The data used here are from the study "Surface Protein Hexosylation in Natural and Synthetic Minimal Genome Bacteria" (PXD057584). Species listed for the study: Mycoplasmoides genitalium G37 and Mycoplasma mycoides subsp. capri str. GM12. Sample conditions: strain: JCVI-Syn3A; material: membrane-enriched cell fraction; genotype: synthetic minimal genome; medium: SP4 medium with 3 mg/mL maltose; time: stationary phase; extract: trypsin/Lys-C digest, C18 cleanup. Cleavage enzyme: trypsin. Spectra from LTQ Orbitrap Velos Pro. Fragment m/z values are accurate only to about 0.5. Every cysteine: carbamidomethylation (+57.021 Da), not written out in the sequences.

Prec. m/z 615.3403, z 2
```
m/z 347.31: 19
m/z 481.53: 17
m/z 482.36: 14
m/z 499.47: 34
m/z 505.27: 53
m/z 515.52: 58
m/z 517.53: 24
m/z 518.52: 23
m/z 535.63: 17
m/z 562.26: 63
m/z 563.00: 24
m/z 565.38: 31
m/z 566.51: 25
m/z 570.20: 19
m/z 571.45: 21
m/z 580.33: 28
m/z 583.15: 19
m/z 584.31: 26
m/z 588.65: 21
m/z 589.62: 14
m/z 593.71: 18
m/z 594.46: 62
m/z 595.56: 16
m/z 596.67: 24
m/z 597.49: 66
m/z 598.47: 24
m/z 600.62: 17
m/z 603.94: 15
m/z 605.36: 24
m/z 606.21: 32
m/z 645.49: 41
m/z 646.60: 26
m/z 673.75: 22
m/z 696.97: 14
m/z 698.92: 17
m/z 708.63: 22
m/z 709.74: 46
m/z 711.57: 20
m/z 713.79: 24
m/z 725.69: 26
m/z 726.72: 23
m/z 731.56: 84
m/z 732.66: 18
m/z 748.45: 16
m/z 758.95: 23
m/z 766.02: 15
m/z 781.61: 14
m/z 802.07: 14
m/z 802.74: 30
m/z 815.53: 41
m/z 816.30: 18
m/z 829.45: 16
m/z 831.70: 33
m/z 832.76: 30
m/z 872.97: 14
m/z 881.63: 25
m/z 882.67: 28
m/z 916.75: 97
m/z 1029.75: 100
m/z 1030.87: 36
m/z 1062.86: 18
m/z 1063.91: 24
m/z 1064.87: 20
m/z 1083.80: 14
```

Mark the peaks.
[(505.27, "y4+"), (731.56, "y6+"), (802.74, "y7+"), (916.75, "y8+"), (1029.75, "y9+"), (515.52, "y9++"), (499.47, "b5+"), (725.69, "b7+"), (1083.80, "b10+"), (481.53, "b5-H2O+"), (708.63, "b7-NH3+"), (606.21, "parent-H2O++"), (732.66, "y6+ 13C"), (1030.87, "y9+ 13C")]

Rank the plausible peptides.
SILNALINEDK
Match probability: 99%

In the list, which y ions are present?
y4, y6, y7, y8 and y9.